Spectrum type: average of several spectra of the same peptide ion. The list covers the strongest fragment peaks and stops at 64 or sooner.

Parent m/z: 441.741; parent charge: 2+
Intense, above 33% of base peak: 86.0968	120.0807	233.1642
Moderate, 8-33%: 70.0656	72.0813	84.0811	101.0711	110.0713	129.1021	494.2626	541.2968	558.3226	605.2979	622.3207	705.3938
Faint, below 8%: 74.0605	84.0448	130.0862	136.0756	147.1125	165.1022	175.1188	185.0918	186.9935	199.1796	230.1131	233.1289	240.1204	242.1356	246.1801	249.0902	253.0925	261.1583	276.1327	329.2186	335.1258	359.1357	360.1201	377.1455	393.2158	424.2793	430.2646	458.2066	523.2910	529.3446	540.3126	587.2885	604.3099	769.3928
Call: LFQTM[+15.9949]VK (confidence 0.99)
From protein: Plasminogen activator inhibitor 1 (Serpine1, P22777); Protein positions: 139-145; Taxon: Mus musculus; Residues whose order the peaks leave open: none
Peak identities:
147.11 → y1
246.18 → y2
393.22 → y3
494.26 → y4
622.32 → y5
769.39 → y6
261.16 → b2
129.10 → y1-H2O
130.09 → y1-NH3
329.22 → y3-CH4SO
430.26 → y4-CH4SO
558.32 → y5-CH4SO
604.31 → y5-H2O
605.30 → y5-NH3
705.39 → y6-CH4SO
233.16 → a2
230.11 → int(QT)
249.09 → int(TM[+15.9949])
276.13 → int(FQ)
359.14 → int(QTM[+15.9949]-H2O)
377.15 → int(QTM[+15.9949])
72.08 → immonium V
74.06 → immonium T
84.04 → immonium Q-NH3
84.08 → immonium K-NH3
86.10 → immonium L/I
101.07 → immonium Q
120.08 → immonium F

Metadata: The specimen is from Mus musculus. Fragmentation = HCD.